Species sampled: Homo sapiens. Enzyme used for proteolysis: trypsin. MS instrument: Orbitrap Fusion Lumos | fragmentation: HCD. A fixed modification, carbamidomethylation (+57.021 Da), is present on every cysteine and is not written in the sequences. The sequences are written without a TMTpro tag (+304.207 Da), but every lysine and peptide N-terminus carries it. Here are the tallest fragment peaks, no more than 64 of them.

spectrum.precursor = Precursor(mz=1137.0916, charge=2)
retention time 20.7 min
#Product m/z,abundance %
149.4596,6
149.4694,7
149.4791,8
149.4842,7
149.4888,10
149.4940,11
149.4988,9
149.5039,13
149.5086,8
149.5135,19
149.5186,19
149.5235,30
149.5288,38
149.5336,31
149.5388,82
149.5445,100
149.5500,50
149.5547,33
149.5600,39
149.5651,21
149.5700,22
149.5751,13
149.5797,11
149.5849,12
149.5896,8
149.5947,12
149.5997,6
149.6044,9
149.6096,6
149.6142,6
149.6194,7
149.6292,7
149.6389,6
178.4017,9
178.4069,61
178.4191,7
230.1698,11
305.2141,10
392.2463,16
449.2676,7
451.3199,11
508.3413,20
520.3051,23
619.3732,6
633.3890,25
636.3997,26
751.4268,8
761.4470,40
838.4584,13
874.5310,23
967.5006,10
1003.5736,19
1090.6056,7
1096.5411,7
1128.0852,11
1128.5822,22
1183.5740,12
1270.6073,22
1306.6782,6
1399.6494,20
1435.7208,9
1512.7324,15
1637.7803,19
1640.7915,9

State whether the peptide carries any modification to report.
No, none to report.

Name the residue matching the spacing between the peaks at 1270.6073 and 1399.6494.
The gap is 129.0421, which matches glutamate (E), residue mass 129.0426.

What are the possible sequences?
SGALQIESSEESDQGK (99%)

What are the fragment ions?
  305.21 tag ion
  392.25 b1+
  449.27 b2+
  451.32 y1+
  508.34 y2+
  520.31 b3+
  619.37 y3-NH3+
  633.39 b4+
  636.40 y3+
  751.43 y4+
  761.45 b5+
  838.46 y5+
  874.53 b6+
  967.50 y6+
  1003.57 b7+
  1090.61 b8+
  1096.54 y7+
  1128.09 parent-H2O++
  1128.58 parent-NH3++
  1183.57 y8+
  1270.61 y9+
  1306.68 b10+
  1399.65 y10+
  1435.72 b11+
  1512.73 y11+
  1637.78 b13+
  1640.79 y12+

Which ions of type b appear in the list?
b1, b2, b3, b4, b5, b6, b7, b8, b10, b11 and b13.

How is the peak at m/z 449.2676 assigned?
m/z 449.2676 is identified as b2+, representing the first 2 residues (SG), charge 1+.

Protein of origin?
Receptor-type tyrosine-protein phosphatase F (PTPRF, P10586), residues 189 to 204.